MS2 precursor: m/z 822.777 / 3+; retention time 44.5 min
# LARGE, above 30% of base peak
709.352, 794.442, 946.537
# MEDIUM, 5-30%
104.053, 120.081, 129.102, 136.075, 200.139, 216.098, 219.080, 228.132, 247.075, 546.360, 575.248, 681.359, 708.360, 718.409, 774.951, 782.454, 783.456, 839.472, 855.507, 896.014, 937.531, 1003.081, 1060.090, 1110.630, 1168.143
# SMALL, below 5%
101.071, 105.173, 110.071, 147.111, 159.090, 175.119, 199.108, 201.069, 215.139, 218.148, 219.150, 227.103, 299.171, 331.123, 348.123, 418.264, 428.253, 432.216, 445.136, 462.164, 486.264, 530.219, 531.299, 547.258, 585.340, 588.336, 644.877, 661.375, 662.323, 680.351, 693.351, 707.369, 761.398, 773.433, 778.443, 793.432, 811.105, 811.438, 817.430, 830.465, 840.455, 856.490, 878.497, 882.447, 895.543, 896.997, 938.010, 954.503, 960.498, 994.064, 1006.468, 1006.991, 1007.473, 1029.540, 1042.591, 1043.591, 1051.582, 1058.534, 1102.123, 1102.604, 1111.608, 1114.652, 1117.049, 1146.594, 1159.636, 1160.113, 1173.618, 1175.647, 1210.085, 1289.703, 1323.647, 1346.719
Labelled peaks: 147.111 [y(1) +K]; 218.148 [y(2) +A]; 418.264 [y(4) +SL]; 546.360 [y(5) +K]; 661.375 [y(6) +D]; 1175.647 [y(11)]; 588.336 [y(11)++]; 644.877 [y(12)++ +I]; 718.409 [y(13)++ +F]; 774.951 [y(14)++ +L]; 839.472 [y(15)++ +E]; 896.014 [y(16)++ +L]; 946.537 [y(17)++ +T]; 1003.081 [y(18)++ +L]; 1060.090 [y(19)++ +N]; 1110.630 [y(20)++ +T]; 1168.143 [y(21)++ +D]; 247.075 [b(2) +MD]; 348.123 [b(3) +T]; 462.164 [b(4) +N]; 575.248 [b(5) +L]; 129.102 [y(1)-H2O]; 200.139 [y(2)-H2O]; 830.465 [y(15)-H2O++]; 937.531 [y(17)-H2O++]; 938.010 [y(17)-NH3++]; 994.064 [y(18)-H2O++]; 1051.582 [y(19)-NH3++]; 1102.123 [y(20)-NH3++]; 1159.636 [y(21)-NH3++]; 445.136 [b(4)-NH3]; 219.080 [a(2)]; 547.258 [a(5)]; 215.139 [int. LT]; 216.098 [int. TN]; 228.132 [int. NL]; 331.123 [int. DTN]; 104.053 [imm M]; 120.081 [imm F]
Possible identities:
1. MDTNLTLELFIGRGMIDKSLAK [99%]
Modified residues: none
Theoretical neutral mass: 2465.3022 Da
Matched intensity: 46%
Backbone bonds with an ion: 16 of 21
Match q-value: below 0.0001
From protein: Type II secretion system protein E (Amuc_1585, B2ULL8)
Species: Akkermansia muciniphila
Neutral mass: 2465.309 Da
Order taken from the database: G12-I16, S19-L20

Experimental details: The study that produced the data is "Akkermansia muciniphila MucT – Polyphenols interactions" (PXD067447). The biological source of the sample is Akkermansia muciniphila ATCC BAA-835. The sample: strain: MucT (ATCC BAA-835); material: cells; medium: basal medium; treatment: vehicle control; time: 21 h. The proteins were cleaved with trypsin. Tandem mass spectra were obtained on Orbitrap Exploris 480 by means of HCD fragmentation.